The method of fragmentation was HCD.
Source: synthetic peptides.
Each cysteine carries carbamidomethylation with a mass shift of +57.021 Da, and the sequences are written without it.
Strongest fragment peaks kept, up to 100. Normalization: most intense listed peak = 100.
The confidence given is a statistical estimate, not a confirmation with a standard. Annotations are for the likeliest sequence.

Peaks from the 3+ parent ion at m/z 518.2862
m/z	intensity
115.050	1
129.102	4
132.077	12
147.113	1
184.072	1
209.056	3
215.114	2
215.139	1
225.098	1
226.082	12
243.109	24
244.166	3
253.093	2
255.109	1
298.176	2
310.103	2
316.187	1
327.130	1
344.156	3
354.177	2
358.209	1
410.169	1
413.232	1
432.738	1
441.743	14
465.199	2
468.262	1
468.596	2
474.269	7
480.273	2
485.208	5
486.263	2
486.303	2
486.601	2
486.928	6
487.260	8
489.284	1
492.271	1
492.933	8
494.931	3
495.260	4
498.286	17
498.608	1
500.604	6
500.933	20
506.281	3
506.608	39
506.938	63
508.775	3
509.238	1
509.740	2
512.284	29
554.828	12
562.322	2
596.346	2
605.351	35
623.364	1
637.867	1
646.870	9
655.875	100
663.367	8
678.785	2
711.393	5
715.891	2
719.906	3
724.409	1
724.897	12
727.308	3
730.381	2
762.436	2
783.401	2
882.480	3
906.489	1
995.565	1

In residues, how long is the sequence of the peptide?
A total of 14 residues.

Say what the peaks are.
- y1-H2O, 129.10
- y1, 147.11
- a2, 215.11
- int TL, 215.14
- b2-H2O, 225.10
- b2-NH3, 226.08
- b2, 243.11
- y2, 244.17
- int TTL-H2O, 298.18
- int TTL, 316.19
- b3-NH3, 327.13
- b3, 344.16
- y3, 358.21
- y7²⁺, 413.23
- y8-H2O²⁺, 432.74
- y8²⁺, 441.74
- y13³⁺, 480.27
- y4, 486.30
- y9-H2O²⁺, 489.28
- y9²⁺, 498.29
- parent-H2O³⁺, 512.28
- y10²⁺, 554.83
- y11-H2O²⁺, 596.35
- y11²⁺, 605.35
- y5, 623.36
- y12-H2O²⁺, 646.87
- y12²⁺, 655.88
- y13-NH3²⁺, 711.39
- y13²⁺, 719.91
- y6, 724.41
- y8, 882.48
- y9, 995.57

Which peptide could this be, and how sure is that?
NQTTLLGTTHKNPK [0.99]